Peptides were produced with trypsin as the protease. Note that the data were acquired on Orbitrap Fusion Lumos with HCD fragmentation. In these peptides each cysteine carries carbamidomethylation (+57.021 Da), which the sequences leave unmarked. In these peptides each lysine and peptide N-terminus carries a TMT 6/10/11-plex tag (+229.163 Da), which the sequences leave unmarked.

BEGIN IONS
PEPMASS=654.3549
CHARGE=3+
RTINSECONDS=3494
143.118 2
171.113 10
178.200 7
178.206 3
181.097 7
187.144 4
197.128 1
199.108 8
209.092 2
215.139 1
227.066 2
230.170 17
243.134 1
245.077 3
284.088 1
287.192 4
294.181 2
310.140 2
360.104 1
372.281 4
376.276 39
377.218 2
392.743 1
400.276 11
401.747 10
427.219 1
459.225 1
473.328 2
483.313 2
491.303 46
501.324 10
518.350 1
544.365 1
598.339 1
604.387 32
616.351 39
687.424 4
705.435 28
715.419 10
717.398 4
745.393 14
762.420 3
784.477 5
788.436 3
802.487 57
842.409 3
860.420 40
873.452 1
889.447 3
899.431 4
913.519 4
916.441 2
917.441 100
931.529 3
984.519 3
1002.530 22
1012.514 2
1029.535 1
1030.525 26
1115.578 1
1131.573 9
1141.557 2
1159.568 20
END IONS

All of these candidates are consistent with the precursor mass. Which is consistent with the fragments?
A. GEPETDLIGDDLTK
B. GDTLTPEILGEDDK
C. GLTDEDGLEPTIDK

Answer C: GLTDEDGLEPTIDK.

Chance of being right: 0.99
Fragment annotation:
| m/z | ion |
|---|---|
| 376.276 | y1 |
| 491.303 | y2 |
| 604.387 | y3 |
| 705.435 | y4 |
| 802.487 | y5 |
| 401.747 | y5++ |
| 931.529 | y6 |
| 287.192 | b1 |
| 400.276 | b2 |
| 501.324 | b3 |
| 616.351 | b4 |
| 745.393 | b5 |
| 860.420 | b6 |
| 917.441 | b7 |
| 1030.525 | b8 |
| 1159.568 | b9 |
| 294.181 | y3-NH3++ |
| 687.424 | y4-H2O |
| 784.477 | y5-H2O |
| 392.743 | y5-H2O++ |
| 913.519 | y6-H2O |
| 483.313 | b3-H2O |
| 598.339 | b4-H2O |
| 842.409 | b6-H2O |
| 899.431 | b7-H2O |
| 1012.514 | b8-H2O |
| 1141.557 | b9-H2O |
| 372.281 | a2 |
| 473.328 | a3 |
| 717.398 | a5 |
| 889.447 | a7 |
| 1002.530 | a8 |
| 1131.573 | a9 |
| 143.118 | GL-CO internal |
| 171.113 | GL internal |
| 181.097 | PT-H2O internal |
| 187.144 | LT-CO internal |
| 197.128 | LT-H2O internal |
| 199.108 | PT internal |
| 215.139 | LT internal |
| 227.066 | DE-H2O internal |
| 243.134 | LE internal |
| 245.077 | DE internal |
| 360.104 | DED internal |
| 427.219 | PTID internal |
| 230.170 | cleaved tag |